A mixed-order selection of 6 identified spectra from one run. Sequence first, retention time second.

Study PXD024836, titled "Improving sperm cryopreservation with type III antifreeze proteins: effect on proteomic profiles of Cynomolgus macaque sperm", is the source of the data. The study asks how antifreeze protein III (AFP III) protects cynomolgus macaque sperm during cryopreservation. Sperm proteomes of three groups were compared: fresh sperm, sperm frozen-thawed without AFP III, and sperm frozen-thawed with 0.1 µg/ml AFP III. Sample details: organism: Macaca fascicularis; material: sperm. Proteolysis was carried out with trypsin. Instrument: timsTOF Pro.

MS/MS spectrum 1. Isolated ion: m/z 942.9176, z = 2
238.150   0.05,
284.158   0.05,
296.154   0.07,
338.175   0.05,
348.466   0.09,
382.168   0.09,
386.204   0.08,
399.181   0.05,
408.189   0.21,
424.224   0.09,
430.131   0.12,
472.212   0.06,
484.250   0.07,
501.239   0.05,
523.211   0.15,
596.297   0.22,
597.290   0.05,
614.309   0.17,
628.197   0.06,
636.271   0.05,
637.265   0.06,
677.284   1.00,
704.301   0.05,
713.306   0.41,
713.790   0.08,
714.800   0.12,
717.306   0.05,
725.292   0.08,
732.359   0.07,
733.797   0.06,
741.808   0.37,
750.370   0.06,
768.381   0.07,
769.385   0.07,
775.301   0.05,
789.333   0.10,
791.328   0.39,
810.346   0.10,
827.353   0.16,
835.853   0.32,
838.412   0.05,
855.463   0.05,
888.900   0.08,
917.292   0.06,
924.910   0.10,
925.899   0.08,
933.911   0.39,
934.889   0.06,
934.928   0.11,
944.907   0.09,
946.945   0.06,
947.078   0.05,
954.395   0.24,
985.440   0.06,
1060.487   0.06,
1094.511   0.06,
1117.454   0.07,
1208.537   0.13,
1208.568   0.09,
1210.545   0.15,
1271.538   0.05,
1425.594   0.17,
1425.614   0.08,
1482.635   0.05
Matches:
* LTSTGPGPGYYNPGDC(cam)TK (confidence 0.99)
Fragment assignments:
mz,ion
284.158,b3-H2O
408.189,y3
523.211,y4
596.297,b7-H2O
614.309,b7
636.271,y11++
677.284,y6
704.301,y13-H2O++
713.306,y13++
741.808,y14++
750.370,b9-H2O
768.381,b9
791.328,y7
827.353,y16-NH3++
835.853,y16++
933.911,precursor-H2O++
954.395,y8
1094.511,b11
1117.454,y9
1208.568,b12
1271.538,y11
1425.614,y13
1482.635,y14
RT (min): 20.1

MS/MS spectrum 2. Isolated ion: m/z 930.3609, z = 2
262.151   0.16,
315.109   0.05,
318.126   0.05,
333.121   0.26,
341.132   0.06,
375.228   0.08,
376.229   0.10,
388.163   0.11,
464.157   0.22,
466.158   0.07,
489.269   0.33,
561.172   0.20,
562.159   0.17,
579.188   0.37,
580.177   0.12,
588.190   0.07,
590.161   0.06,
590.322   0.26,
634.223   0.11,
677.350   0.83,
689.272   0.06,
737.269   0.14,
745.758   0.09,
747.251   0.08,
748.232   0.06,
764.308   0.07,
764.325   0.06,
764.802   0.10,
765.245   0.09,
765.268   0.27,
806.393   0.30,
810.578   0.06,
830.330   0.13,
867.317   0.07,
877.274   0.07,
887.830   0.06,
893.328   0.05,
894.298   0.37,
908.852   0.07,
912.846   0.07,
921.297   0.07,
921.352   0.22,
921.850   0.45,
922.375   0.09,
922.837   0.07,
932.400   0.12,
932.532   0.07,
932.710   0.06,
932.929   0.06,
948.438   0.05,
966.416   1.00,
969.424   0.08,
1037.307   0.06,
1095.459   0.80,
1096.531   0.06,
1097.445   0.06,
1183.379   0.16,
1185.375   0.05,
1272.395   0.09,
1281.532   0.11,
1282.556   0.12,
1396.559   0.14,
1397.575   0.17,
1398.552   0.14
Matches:
* SNMMDWEC(cam)ESTNISR (confidence 0.99)
Fragment assignments:
mz,ion
262.151,y2
315.109,b3-H2O
318.126,int. EST
333.121,b3
375.228,y3
464.157,b4
489.269,y4
561.172,b5-H2O
562.159,b5-NH3
579.188,b5
590.322,y5
677.350,y6
737.269,a6
747.251,b6-H2O
748.232,b6-NH3
764.308,y12++
765.268,b6
806.393,y7
877.274,b7-NH3
894.298,b7
921.352,precursor-H2O++
921.850,precursor-NH3++
948.438,y8-H2O
966.416,y8
1037.307,b8-NH3
1095.459,y9
1183.379,b9
1281.532,y10
1396.559,y11
RT (min): 38.7

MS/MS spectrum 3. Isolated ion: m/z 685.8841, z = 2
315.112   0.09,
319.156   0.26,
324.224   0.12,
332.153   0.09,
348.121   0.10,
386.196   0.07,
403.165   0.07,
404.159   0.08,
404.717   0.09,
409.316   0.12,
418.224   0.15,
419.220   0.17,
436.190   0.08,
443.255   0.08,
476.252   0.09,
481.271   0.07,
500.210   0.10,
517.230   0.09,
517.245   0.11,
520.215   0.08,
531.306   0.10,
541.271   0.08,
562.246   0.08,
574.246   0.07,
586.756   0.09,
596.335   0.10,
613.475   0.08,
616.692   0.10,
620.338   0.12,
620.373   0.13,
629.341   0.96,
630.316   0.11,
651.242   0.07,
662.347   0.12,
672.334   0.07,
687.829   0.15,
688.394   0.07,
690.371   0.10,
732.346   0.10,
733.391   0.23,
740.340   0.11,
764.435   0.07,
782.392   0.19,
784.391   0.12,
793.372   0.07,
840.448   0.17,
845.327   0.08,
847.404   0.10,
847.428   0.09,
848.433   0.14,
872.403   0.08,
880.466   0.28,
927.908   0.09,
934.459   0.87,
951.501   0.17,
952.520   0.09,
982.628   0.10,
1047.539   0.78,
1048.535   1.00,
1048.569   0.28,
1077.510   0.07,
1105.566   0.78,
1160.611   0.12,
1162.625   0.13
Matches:
* IPIISNAMLVGDK (confidence 0.99)
Fragment assignments:
mz,ion
319.156,y3
324.224,b3
386.196,int. ISNA
418.224,y4
531.306,y5
596.335,int. PIISNA
620.338,y12-H2O++
620.373,b6-H2O
629.341,y12++
662.347,y6
733.391,y7
840.448,b8
847.428,y8
934.459,y9
1047.539,y10
1048.535,y10 13C
1160.611,y11
RT (min): 53.4

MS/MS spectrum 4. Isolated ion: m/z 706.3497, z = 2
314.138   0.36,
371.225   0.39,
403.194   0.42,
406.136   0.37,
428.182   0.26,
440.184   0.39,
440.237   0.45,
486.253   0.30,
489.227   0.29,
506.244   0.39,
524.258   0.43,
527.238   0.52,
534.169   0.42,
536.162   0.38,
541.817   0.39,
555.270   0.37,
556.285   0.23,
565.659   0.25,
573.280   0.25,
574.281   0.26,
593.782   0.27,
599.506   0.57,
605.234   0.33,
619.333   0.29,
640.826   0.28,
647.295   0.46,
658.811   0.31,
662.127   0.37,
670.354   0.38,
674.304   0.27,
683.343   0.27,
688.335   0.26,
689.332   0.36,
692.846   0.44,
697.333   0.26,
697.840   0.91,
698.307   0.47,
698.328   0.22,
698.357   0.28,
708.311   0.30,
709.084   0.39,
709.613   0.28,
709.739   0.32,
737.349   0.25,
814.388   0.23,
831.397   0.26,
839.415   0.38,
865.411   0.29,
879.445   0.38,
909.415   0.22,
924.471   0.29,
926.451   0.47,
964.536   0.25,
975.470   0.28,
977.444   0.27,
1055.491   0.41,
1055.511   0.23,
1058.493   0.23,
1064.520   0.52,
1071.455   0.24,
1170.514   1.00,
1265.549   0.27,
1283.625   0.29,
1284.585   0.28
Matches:
* KIDESYGISANSK (confidence 0.99)
Fragment assignments:
mz,ion
486.253,b4
489.227,y5-NH3
506.244,y5
524.258,b10-NH3++
555.270,b5-H2O
573.280,b5
619.333,y6
697.333,precursor-H2O++
697.840,precursor-NH3++
839.415,y8
909.415,y9-NH3
926.451,y9
975.470,b9-H2O
1055.491,y10
1064.520,b10
1170.514,y11
1283.625,y12
RT (min): 9.2

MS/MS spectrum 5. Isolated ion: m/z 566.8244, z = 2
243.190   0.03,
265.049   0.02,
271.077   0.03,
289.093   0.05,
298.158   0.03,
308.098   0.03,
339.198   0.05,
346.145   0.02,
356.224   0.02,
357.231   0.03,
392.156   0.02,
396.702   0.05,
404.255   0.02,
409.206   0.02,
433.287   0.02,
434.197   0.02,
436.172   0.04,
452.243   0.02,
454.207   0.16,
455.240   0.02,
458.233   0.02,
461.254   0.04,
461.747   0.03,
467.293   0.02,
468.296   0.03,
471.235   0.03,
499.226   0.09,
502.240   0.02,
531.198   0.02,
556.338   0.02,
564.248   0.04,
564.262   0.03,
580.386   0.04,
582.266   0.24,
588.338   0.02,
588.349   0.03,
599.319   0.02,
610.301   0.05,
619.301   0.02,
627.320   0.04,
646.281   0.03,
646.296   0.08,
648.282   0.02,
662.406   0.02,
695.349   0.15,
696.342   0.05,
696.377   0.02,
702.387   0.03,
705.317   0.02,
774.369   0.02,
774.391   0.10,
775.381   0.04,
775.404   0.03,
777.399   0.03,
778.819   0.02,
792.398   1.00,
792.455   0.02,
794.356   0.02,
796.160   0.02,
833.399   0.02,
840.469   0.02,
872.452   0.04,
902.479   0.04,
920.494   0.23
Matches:
* VLKPIQC(cam)FK (confidence 0.99)
Fragment assignments:
mz,ion
289.093,int. QC(cam)
339.198,int. PIQ
396.702,y6++
454.207,y3
467.293,int. KPIQ
499.226,int. PIQC(cam)
582.266,y4
646.296,int. PIQC(cam)F
695.349,y5
775.381,y6-NH3
792.398,y6
920.494,y7
RT (min): 15.1

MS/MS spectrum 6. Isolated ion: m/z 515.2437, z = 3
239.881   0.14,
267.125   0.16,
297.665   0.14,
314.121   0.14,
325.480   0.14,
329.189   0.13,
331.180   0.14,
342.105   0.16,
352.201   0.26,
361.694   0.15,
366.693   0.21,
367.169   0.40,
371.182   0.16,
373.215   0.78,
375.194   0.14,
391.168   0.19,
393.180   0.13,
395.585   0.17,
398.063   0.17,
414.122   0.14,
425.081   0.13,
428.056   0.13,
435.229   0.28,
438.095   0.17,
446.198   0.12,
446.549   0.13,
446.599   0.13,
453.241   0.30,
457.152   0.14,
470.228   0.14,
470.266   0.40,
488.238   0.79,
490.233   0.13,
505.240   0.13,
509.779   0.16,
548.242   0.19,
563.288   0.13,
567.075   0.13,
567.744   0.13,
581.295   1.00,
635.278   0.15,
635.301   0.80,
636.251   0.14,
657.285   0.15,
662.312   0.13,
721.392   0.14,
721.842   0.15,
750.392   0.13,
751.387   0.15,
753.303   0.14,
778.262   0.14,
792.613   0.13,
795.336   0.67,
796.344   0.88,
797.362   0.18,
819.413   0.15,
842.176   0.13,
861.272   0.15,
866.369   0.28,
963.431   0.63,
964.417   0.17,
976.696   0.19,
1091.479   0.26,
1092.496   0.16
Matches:
* TLTHQPAC(cam)FDTPR (confidence 0.99)
Fragment assignments:
mz,ion
367.169,int. THQ
373.215,y3
375.194,b7++
435.229,b4-H2O
446.198,b8-H2O++
453.241,b4
470.228,y4-H2O
488.238,y4
563.288,b5-H2O
581.295,b5
635.301,y5
721.842,y12++
795.336,y6
866.369,y7
963.431,y8
1091.479,y9
RT (min): 12.8